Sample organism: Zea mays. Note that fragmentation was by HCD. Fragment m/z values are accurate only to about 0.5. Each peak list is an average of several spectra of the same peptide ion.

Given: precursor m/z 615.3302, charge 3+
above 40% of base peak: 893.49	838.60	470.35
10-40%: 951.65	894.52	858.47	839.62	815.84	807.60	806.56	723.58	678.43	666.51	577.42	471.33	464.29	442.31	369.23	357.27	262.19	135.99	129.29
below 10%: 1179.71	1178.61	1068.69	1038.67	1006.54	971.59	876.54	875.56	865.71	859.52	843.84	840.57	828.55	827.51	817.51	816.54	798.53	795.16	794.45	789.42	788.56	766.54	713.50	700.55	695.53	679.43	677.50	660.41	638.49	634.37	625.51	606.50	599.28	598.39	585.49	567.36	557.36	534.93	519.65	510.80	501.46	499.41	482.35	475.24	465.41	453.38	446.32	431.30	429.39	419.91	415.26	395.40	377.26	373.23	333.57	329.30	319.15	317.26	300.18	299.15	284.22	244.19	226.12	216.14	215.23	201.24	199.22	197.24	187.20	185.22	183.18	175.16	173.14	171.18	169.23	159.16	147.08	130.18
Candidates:
#1 RSILPVGDISQTISDDK (secure)
Modifications: none
Formula: C78H134N22O29
Calculated mass: 1842.9687 Da
Matched intensity: 55%
Bond coverage: 14 of 16
Order taken from the database: R1-I3
Assigned peaks: 147.08 (y1), 262.19 (y2), 377.26 (y3), 464.29 (y4), 577.42 (y5), 678.43 (y6), 806.56 (y7), 893.49 (y8), 1006.54 (y9), 1178.61 (y11), 357.27 (b3), 470.35 (b4), 567.36 (b5), 284.22 (b5(2+)), 666.51 (b6), 723.58 (b7), 838.60 (b8), 419.91 (b8(2+)), 951.65 (b9), 1038.67 (b10), 660.41 (y6-H2O), 789.42 (y7-NH3), 453.38 (b4-NH3), 329.30 (a3), 638.49 (a6), 465.41 (y4 M+1), 471.33 (b4 M+1), 679.43 (y6 M+1), 839.62 (b8 M+1), 894.52 (y8 M+1), 1179.71 (y11 M+1)